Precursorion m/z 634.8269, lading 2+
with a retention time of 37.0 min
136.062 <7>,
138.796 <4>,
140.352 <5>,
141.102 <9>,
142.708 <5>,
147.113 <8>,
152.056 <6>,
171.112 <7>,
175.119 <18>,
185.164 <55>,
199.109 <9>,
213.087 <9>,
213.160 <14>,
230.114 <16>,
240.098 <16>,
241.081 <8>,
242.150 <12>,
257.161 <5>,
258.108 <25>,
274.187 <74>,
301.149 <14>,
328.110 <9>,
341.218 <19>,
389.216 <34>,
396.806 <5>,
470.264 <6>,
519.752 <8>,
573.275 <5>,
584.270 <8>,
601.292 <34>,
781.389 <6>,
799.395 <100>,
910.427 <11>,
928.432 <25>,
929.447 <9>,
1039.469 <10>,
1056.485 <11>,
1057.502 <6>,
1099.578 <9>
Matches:
* VIQEPTPN(deam)DVR, 95%
Modifications: deamidation on N8; Formula: C54H89N15O20; Calculated monoisotopic mass: 1267.6408 Da; Precursor error: -1.2 ppm; Share of listed intensity explained: 85%; Species: Cupriavidus metallidurans; Measured neutral mass: 1267.639 Da
Assigned peaks: y1 (175.119), y2 (274.187), y3 (389.216), y5 (601.292), y5²⁺ (301.149), y7 (799.395), y8 (928.432), y9 (1056.485), b2 (213.160), b3 (341.218), b4 (470.264), y2-NH3 (257.161), y5-NH3 (584.270), y7-H2O (781.389), y8-H2O (910.427), y9-NH3 (1039.469), y9-H2O²⁺ (519.752), a2 (185.164), internal PT-CO (171.112), internal PT (199.109), internal PN(deam) (213.087), internal QE-CO (230.114), internal QE-H2O (240.098), internal IQ (242.150), internal QE (258.108)

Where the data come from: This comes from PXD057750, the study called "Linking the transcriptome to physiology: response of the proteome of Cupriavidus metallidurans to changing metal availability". Biological source: Cupriavidus metallidurans CH34. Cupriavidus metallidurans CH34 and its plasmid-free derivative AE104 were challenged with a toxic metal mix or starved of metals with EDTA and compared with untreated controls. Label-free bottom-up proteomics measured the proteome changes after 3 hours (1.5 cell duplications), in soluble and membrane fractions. Sample conditions: medium: Tris-buffered mineral salt medium with sodium gluconate. Cleavage enzyme: trypsin. MS/MS on Orbitrap Exploris 480, fragmentation by HCD.